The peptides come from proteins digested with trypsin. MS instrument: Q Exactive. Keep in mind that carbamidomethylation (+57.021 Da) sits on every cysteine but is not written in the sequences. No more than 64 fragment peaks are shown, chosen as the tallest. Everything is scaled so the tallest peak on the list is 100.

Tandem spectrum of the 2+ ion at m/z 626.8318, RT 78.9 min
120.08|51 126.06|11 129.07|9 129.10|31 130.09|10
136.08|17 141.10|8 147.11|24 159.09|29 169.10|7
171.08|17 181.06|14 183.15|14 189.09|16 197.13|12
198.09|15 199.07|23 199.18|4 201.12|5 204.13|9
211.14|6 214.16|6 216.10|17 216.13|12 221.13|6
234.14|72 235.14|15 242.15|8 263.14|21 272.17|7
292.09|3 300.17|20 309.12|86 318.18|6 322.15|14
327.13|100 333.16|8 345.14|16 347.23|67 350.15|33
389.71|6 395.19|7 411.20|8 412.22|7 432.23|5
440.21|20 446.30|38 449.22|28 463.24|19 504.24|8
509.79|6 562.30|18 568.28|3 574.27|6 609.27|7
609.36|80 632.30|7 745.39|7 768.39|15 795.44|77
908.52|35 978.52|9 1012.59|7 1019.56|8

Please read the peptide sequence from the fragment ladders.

The precursor at m/z 626.8318, charge 2+, has a neutral mass of 1251.649 Da.

y-ion ladder, read starting at the C-terminus, from H2O plus a proton (19.018):
y1 147.11: +128.09 = K
y2 234.14: +87.03 = S
y3 347.23: +113.09 = L/I
y4 446.30: +99.07 = V
y5 609.36: +163.06 = Y
y6 795.44: +186.08 = W
y7 908.52: +113.08 = L/I
From the final y ion to the full peptide (MH+): 344.14 = a gap that this step does not resolve

These singly charged ions give only part of the sequence: {344.14}LWYVLSK. L = Leu or Ile.

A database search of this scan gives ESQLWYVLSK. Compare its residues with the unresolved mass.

ESQ accounts for the 344.14 gap (calc. 344.133).
Total: 1251.650 Da calculated, 1251.649 Da from the precursor.

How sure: 99%
Fragment ions:
129.10  y(1)-H2O+
130.09  y(1)-NH3+
136.08  Y immonium
147.11  y(1)+
159.09  W immonium
189.09  a(2)+
198.09  internal SQ-H2O
199.07  b(2)-H2O+
201.12  internal LS
214.16  internal QL-CO
216.10  internal SQ
216.13  y(2)-H2O+
234.14  y(2)+
235.14  internal YV-CO
242.15  internal QL
263.14  internal YV
272.17  internal LW-CO
300.17  internal LW
322.15  internal WY-CO
327.13  b(3)-H2O+
345.14  b(3)+
347.23  y(3)+
350.15  internal WY
389.71  y(6)-NH3++
440.21  b(4)-H2O+
446.30  y(4)+
449.22  internal WYV
463.24  internal LWY
509.79  y(8)-H2O++
562.30  internal LWYV
609.36  y(5)+
795.44  y(6)+
908.52  y(7)+
1019.56  y(8)-NH3+